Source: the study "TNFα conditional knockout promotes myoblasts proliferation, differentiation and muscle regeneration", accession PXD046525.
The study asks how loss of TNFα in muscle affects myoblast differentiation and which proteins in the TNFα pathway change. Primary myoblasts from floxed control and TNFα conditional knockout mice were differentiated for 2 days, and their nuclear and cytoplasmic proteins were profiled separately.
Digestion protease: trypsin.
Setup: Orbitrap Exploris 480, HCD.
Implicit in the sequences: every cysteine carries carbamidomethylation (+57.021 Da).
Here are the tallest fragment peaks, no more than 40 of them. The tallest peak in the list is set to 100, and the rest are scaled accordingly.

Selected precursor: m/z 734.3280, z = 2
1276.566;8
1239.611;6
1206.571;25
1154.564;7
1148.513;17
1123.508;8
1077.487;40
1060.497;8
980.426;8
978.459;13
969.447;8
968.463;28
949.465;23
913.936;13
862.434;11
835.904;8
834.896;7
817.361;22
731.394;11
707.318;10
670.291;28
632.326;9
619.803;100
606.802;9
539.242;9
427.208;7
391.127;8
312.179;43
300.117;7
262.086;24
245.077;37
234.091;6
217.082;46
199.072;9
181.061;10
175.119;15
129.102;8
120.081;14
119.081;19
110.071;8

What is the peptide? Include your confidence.
  TCEQSMVEQLDK [near certain]

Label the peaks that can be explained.
* 129.102 = y1-H2O
* 234.091 = a2
* 262.086 = b2
* 391.127 = b3
* 632.326 = y5
* 731.394 = y6
* 862.434 = y7
* 949.465 = y8
* 1060.497 = y9-NH3
* 1206.571 = y10

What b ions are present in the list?
b2 and b3.